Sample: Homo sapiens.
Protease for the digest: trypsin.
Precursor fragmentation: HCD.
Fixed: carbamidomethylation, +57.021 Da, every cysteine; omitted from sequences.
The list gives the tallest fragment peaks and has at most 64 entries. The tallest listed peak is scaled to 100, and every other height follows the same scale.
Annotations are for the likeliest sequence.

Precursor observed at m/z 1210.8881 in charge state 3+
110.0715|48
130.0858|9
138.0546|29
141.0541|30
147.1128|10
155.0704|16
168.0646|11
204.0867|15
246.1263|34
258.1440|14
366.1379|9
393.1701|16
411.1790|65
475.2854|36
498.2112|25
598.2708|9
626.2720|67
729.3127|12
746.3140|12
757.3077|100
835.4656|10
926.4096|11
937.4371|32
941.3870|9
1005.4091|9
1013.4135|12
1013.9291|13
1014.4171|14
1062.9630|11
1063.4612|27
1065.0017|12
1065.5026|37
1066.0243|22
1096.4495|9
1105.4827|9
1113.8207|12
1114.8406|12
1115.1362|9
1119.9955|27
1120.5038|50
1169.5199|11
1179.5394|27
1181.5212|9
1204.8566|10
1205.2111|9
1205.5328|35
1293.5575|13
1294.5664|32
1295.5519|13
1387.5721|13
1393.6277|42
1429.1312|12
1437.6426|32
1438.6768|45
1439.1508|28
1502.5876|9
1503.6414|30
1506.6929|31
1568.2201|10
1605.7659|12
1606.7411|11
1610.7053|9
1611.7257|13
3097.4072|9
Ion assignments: y1 = 147.11, y4 = 475.29, y8 = 937.44, y9 = 1065.50, y10 = 1179.54, y11 = 1294.57, y12 = 1393.63, y13 = 1506.69, y14 = 1605.77, y19++ = 1065.00, y25++ = 1437.64, y29++ = 1610.71, b3 = 411.18, b4 = 498.21, b6 = 626.27, b7 = 757.31, b10 = 1096.45, b12 = 1387.57, b13 = 1502.59, b18++ = 1013.41, b19++ = 1062.96, y1-NH3 = 130.09, y2-NH3 = 258.14, y25-NH3++ = 1429.13, b3-H2O = 393.17, a2 = 246.13, a6 = 598.27, a7 = 729.31, precursor-H2O+++ = 1204.86, precursor-NH3+++ = 1205.21, immonium H = 110.07, b19++ isotope = 1063.46
Proposed sequence: CIHSGAMPQNYQDSLGHEVIVN(deam)NQCSTNSLQK (confidence 80%); else CIHSGAMPQNYQDSLGHEVIVNN(deam)QCSTNSLQK (confidence 15%)
The fragments leave the site open.
Species: Homo sapiens; Observed mass: 3629.642 Da